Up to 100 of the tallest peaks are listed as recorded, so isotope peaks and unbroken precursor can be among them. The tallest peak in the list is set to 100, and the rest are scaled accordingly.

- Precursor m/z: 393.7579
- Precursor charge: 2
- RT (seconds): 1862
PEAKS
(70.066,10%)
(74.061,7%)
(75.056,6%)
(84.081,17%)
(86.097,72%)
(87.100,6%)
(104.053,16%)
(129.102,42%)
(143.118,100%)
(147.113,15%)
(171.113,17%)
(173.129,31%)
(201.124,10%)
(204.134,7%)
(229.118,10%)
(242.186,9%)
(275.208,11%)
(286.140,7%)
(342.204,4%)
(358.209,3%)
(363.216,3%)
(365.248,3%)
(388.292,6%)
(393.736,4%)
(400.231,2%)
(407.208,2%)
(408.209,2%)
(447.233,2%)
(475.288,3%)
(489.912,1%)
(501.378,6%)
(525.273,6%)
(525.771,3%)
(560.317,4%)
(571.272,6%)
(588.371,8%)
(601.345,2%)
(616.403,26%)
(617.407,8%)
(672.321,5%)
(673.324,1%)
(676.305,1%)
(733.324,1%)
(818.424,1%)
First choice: GIDLLKK (85%) or GLDLLKK (10%)
I/L variants: identical fragment masses.
PTMs: none
Formula: C36H67N9O10
Theoretical neutral mass: 785.5011 Da
Explained intensity: 73%
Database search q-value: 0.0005
Neutral mass: 785.501 Da
Stretches of unproven order: none
Peak annotations, taking the likeliest candidate:
ion	m/z
y1	147.113
y2	275.208
y3	388.292
y4	501.378
y5	616.403
y6++	365.248
b2	171.113
b3	286.140
y1-H2O	129.102
a2	143.118
int(ID-CO)	201.124
int(ID)	229.118
int(LK)	242.186
int(IDL)	342.204
imm. K-NH3	84.081
imm. L/I	86.097
imm. L/I isotope	87.100
y5 isotope	617.407

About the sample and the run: Sample species: Mus musculus. Conditions of this sample: material: nuclear extract; extract: GFP-trap immunoprecipitate. Proteolysis was carried out with trypsin. Spectra from Q Exactive HF-X, fragmentation method HCD.